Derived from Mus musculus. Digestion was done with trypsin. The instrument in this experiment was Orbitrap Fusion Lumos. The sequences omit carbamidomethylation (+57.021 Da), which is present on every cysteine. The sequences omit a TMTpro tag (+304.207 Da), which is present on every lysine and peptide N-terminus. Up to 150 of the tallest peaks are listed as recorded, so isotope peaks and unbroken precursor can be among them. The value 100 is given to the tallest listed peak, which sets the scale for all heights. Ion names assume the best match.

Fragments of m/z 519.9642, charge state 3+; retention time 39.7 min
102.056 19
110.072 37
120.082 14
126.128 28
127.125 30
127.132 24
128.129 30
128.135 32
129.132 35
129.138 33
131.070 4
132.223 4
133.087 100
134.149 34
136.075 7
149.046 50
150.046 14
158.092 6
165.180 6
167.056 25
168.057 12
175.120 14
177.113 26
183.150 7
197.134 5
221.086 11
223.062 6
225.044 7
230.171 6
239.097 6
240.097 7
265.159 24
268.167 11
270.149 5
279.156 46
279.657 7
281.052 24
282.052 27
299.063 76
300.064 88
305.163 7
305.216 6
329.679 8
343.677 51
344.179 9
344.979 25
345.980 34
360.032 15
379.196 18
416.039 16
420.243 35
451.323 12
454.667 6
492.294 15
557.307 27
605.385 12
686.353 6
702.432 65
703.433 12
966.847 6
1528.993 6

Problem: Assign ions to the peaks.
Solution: y1 = 175.12, y4 = 492.29, y5 = 605.39, y6 = 702.43, b1 = 420.24, b2 = 557.31, b2^2 = 279.16, b3 = 686.35, b3^2 = 343.68, b4^2 = 379.20, y1-NH3 = 158.09, y2-NH3 = 305.16, b2-H2O^2 = 270.15, internal AVP = 268.17, immonium E = 102.06, immonium H = 110.07, immonium F = 120.08, tag ion = 305.22, reporter = 126.13, reporter = 127.13, reporter = 127.13, reporter = 128.13, reporter = 128.14, reporter = 129.13, reporter = 129.14, reporter = 134.15, b2^2 isotope = 279.66, b3^2 isotope = 344.18, y6 isotope = 703.43

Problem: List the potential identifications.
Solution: DHEAVPLGIFR 0.99

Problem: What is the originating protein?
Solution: Tubulin polyglutamylase complex subunit 1 (Tpgs1, Q99MS8), residues 184 to 194.